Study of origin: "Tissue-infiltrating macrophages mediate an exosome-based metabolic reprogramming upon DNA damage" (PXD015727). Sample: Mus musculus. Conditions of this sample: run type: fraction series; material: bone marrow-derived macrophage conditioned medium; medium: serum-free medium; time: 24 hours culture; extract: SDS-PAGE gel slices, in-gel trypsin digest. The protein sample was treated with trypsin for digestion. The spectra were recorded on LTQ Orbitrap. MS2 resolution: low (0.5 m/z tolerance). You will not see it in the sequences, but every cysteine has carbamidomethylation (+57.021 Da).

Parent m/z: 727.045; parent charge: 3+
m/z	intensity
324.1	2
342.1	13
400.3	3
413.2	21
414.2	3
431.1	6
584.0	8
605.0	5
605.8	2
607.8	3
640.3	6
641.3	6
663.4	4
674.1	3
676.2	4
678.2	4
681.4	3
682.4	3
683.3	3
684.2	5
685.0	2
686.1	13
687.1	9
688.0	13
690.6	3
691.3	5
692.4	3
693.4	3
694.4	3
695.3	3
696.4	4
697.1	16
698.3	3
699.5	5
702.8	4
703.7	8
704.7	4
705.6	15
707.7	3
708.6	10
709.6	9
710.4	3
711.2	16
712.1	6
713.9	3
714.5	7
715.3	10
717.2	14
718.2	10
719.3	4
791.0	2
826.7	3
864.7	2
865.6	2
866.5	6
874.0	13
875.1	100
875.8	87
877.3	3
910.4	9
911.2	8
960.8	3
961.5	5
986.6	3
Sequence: RPTVLGSSGCAPPENEPALVK (fair)
Peaks accounted for:
b17 2+	875.1
y4-NH3	413.2
b7	711.2
b14 2+	705.6
b7 isotope	712.1
y13 2+	691.3
y4-NH3 isotope	414.2